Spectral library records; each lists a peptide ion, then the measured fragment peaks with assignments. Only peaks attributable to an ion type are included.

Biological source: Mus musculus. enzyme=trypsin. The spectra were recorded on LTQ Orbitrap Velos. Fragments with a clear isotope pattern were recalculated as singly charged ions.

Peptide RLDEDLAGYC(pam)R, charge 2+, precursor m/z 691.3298
112.087 45 Imm-R-NH3
136.076 90 Imm-Y
157.109 22 y(1)-H2O
158.093 22 y(1)-NH3
175.119 64 y(1)
229.118 5 internal LD
253.166 10 b(2)-NH3
270.193 10 b(2)
310.124 7 internal YC(pam)-CO
332.140 60 y(2)-NH3
338.118 6 internal YC(pam)
349.165 10 y(2)
360.105 9 internal DED
368.194 17 b(3)-NH3
385.220 50 b(3)
495.202 8 y(3)-NH3
497.235 7 b(4)-NH3
514.266 12 b(4)
552.223 8 y(4)-NH3
569.253 17 y(4)
612.264 47 b(5)-NH3
623.268 6 y(5)-NH3
629.291 92 b(5)
640.288 26 y(5)
725.351 11 b(6)-NH3
742.378 28 b(6)
753.374 87 y(6)
785.420 10 a(7)
796.382 7 b(7)-NH3
813.414 13 b(7)
842.441 13 a(8)
853.407 23 b(8)-NH3
868.405 21 y(7)
870.434 63 b(8)
997.444 45 y(8)
1005.503 60 a(9)
1033.504 15 b(9)
1112.471 44 y(9)
1179.557 12 a(10)
1207.543 5 b(10)
1208.531 5 y(10)-NH3
1225.556 41 y(10)
1381.658 100 p
Assignment confidence: very strong

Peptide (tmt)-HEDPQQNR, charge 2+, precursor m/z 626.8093
101.070 2 Imm-Q
110.071 2 Imm-H
112.086 2 Imm-R-NH3
158.092 2 y(1)-NH3
175.118 8 y(1)
226.118 3 internal PQ
230.169 21 whole tag
272.134 3 y(2)-NH3
289.160 2 y(2)
339.233 5 a(1)
367.228 9 b(1)
400.192 3 y(3)-NH3
417.219 1 y(3)
468.270 2 a(2)
496.270 8 b(2)
611.296 53 b(3)
642.329 100 y(5)
740.324 2 y(6)-NH3
757.356 3 y(6)
808.416 2 a(5)
836.407 7 b(5)
886.398 7 y(7)
1252.620 31 p
Assignment confidence: strong